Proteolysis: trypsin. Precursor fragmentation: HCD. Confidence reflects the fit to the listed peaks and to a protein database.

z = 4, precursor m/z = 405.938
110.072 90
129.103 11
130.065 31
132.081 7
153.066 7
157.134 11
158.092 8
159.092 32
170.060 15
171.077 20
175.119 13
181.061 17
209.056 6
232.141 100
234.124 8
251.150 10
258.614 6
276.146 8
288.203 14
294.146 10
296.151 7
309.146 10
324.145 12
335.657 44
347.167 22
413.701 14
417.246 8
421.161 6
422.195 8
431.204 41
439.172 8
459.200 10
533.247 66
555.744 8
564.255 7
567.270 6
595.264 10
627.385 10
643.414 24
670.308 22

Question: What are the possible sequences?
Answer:
1) ENLHWDGVHWN[Deamidated]GR (near certain, 99%)

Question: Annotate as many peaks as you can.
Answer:
m/z 175.119: y1+
m/z 232.141: y2+
m/z 347.167: y3+
m/z 533.247: y4+
m/z 670.308: y5+
m/z 335.657: y5++
m/z 413.701: y7++
m/z 564.255: y9++
m/z 422.195: y10+++
m/z 158.092: y1-NH3+
m/z 258.614: y4-NH3++
m/z 555.744: y9-NH3++
m/z 251.150: internal LH
m/z 296.151: internal HW-CO
m/z 324.145: internal HW
m/z 439.172: internal HWD
m/z 110.072: imm H
m/z 159.092: imm W

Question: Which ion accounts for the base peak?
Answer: m/z 232.141 is labelled y2+, which refers to the last 2 residues (GR), charge 1+.